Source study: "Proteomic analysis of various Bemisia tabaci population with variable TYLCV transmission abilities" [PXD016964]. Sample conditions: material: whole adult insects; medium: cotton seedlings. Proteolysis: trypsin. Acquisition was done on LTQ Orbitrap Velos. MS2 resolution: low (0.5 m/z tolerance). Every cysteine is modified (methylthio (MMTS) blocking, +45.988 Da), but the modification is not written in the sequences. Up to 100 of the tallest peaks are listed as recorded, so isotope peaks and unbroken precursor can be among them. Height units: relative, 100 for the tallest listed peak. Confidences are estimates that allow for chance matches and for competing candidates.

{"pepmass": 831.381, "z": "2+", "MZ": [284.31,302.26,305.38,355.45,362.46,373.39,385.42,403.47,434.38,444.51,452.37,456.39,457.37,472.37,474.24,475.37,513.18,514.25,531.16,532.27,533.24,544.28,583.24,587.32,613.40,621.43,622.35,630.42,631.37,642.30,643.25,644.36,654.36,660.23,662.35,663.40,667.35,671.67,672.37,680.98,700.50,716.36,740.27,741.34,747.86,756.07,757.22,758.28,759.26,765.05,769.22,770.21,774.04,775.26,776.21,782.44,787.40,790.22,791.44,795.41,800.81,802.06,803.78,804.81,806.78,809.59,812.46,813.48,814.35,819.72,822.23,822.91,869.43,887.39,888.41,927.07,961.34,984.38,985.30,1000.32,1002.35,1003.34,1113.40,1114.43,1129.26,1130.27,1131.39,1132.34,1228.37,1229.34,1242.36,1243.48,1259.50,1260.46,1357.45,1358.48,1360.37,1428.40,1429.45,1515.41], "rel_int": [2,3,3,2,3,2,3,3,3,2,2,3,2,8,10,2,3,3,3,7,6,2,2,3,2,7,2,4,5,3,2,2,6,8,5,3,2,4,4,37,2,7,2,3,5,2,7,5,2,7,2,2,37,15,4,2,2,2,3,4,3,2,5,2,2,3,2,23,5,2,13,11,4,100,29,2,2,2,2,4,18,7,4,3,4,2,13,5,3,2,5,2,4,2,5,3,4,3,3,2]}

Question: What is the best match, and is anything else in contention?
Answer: DWTQEDPKEVEASK (90%)

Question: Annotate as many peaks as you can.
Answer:
513.18,b4-18
514.25,b4-17
531.16,b4
642.30,b5-18
660.23,b5
662.35,y6
680.98,y12^2+
757.22,b6-18
774.04,y13^2+
790.22,y7
822.23,precursor-18^2+
869.43,y8-18
887.39,y8
888.41,y8 13C
984.38,y9-18
1000.32,b8
1002.35,y9
1003.34,y9 13C
1113.40,y10-18
1129.26,b9
1130.27,b9 13C
1131.39,y10
1132.34,y10 13C
1228.37,b10
1229.34,b10 13C
1259.50,y11
1260.46,y11 13C
1357.45,b11
1358.48,b11 13C
1428.40,b12
1429.45,b12 13C

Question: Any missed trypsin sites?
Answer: Missed after K8; count 1.

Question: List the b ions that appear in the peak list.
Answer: b4, b5, b8, b9, b10, b11 and b12.

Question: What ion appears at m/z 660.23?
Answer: m/z 660.23 is b5: the first 5 residues (DWTQE), charge 1+.

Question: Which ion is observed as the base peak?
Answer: m/z 887.39 is assigned as y8, that is, the last 8 residues (PKEVEASK), charge 1+.